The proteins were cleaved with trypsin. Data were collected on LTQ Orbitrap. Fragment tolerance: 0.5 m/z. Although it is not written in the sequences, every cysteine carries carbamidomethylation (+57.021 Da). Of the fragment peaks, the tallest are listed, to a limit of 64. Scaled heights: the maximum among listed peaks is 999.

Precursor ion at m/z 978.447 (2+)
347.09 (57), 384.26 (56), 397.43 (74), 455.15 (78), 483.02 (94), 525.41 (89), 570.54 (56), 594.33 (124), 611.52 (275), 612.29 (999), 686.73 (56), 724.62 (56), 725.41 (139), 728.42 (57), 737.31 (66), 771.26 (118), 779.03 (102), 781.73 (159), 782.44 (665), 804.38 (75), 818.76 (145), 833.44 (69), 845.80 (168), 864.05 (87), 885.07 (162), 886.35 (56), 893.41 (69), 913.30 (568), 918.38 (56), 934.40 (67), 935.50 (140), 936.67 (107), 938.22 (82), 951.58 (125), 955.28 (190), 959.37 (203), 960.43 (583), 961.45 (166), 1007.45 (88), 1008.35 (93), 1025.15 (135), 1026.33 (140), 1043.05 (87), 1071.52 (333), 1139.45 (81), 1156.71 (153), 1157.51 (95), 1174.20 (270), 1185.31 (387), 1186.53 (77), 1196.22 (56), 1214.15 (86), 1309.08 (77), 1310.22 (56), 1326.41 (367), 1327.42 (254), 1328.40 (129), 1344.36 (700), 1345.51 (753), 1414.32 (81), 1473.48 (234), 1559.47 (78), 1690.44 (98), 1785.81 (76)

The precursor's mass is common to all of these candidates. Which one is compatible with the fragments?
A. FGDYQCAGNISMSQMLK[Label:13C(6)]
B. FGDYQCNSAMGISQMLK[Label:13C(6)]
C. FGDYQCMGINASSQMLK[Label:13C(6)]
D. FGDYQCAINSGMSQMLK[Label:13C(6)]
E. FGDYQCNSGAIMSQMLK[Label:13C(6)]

B. Series b and y, matched ions: 14 for A, 21 for B, 16 for C, 16 for D and 16 for E.

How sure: 0.99
Interpreted peaks: 455.15 a4, 483.02 b4, 525.41 y4, 594.33 y5-H2O or b5-NH3, 612.29 y5, 725.41 y6, 728.42 y13-H2O(2+), 737.31 y13(2+), 771.26 b6, 782.44 y7, 818.76 y14(2+), 885.07 b7, 913.30 y8, 955.28 b8-NH3, 1025.15 b9-H2O, 1026.33 b9-NH3, 1043.05 b9, 1071.52 y10, 1174.20 b10, 1185.31 y11, 1214.15 b11-NH3, 1326.41 b12-H2O, 1327.42 b12-H2O+i, 1344.36 b12, 1345.51 y12, 1414.32 b13-NH3, 1473.48 y13, 1559.47 b14, 1690.44 b15, 1785.81 b16-H2O